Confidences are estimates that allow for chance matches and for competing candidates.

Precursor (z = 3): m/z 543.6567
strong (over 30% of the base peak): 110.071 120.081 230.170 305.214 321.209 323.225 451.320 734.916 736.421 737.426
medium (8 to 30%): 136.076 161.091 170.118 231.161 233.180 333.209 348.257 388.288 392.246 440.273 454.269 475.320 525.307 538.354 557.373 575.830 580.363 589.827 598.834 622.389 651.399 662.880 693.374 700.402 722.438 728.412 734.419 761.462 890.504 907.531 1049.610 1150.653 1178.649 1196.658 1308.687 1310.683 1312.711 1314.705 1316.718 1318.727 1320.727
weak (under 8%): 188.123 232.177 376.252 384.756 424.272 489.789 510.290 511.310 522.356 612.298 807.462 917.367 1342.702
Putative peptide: [TMTpro]-RIFGEAAEK[TMTpro], probability 0.98
PTMs: a TMTpro tag on the N-terminus and a TMTpro tag on K9
Chemical formula: C61[13C]14H123N15[15N]4O20
Calculated monoisotopic mass: 1627.9543 Da
Precursor mass error: -3.7 ppm
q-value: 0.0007
Taxon: Homo sapiens
Peptide ends: one end was not made by the enzyme
Order not fixed by the main ion series: I2-E5
Interpreted peaks: 120.081 = immonium F, 231.161 = b1^2, 305.214 = intact tag, 451.320 = y1, 454.269 = b5^2, 489.789 = b6^2, 525.307 = b7^2, 557.373 = b2-NH3, 575.830 = y8-H2O^2, 580.363 = y2, 589.827 = b8^2, 651.399 = y3, 722.438 = y4, 761.462 = b4-NH3, 890.504 = b5-NH3, 907.531 = b5, 1049.610 = b7, 1150.653 = y8-H2O, 1178.649 = b8

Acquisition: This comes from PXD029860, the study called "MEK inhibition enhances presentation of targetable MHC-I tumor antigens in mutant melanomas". Sample organism: Homo sapiens. Conditions of this sample: strain: SK-MEL-28; material: melanoma cells. Digest: trypsin. Data were collected with HCD fragmentation on Orbitrap Exploris 480.